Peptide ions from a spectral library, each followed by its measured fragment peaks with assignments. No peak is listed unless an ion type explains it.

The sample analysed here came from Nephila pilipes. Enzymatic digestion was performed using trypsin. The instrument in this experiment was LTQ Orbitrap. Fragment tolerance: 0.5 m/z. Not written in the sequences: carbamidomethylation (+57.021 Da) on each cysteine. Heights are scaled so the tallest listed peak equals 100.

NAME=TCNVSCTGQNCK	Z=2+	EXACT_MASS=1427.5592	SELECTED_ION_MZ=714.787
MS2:
262.1 18 b2, 307.2 8 y2, 376.1 7 b3, 404.2 3 y3-17, 421.1 14 y3,
447.2 11 a4, 457.1 4 b4-18, 458.1 4 b4-17, 475.1 27 b4, 476.1 2 b4 M+1,
527.3 2 y9(2+), 532.2 2 y4-17, 544.2 3 b5-18, 545.3 4 b5-17, 549.3 4 y4,
562.4 6 b5, 606.3 20 y5, 690.2 3 y6-17, 704.1 5 b6-18, 706.0 20 p-18(2+),
805.1 7 b7-18, 823.2 5 b7, 850.2 3 y7-17, 867.3 26 y7, 868.3 3 y7 M+1,
936.5 10 y8-18, 954.4 100 y8, 955.4 11 y8 M+1, 990.3 7 b9-18, 1008.2 11 b9,
1053.5 15 y9, 1054.6 2 y9 M+1, 1104.5 6 b10-18, 1122.5 4 b10, 1150.6 3 y10-17,
1167.5 39 y10, 1168.5 7 y10 M+1, 1282.3 6 b11
Probability: 99%

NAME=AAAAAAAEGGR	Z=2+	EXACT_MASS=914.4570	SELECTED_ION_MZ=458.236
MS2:
143.0 8 b2, 232.1 20 y2, 285.1 31 b4, 289.2 48 y3, 387.2 39 y9(2+),
418.2 45 y4, 427.1 80 b6, 449.3 39 p-18(2+), 489.5 100 y5, 498.0 43 b7,
560.4 87 y6, 627.1 53 b8, 631.4 79 y7, 702.4 15 y8, 773.5 14 y9
Probability: 99%